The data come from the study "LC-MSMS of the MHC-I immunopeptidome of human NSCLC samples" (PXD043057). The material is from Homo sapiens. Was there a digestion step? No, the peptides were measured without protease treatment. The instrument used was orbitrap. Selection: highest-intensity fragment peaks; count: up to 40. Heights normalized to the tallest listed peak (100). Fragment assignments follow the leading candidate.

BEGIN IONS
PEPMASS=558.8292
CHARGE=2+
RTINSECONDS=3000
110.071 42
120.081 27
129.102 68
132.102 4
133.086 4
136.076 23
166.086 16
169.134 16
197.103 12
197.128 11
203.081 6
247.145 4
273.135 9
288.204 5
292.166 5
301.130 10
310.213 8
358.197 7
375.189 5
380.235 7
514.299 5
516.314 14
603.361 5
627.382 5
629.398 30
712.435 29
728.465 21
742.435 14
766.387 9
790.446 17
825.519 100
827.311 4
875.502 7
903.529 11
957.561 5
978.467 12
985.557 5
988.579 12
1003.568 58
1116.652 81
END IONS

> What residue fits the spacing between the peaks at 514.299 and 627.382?
Peak-to-peak difference 113.083; matches leucine or isoleucine (L/I), residue mass 113.084.

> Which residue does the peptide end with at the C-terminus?
L/I, that is, leucine or isoleucine.

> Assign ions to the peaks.
132.10: y1, 136.08: immonium Y, 197.10: b2-NH3, 358.20: y3, 380.24: b6 2+, 514.30: y4, 603.36: b5, 627.38: y5, 742.44: b6-NH3, 790.45: y6, 903.53: y7, 957.56: a8, 985.56: b8, 1116.65: parent

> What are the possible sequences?
1. GRLYLRPEL - very high, 99%
Likely co-fragmented peptide: KYPVLVERI (2+, m/z 558.84): 288.20: y2, 292.17: b2, 516.31: y4, 629.40: y5, 728.47: y6, 825.52: y7, 988.58: y8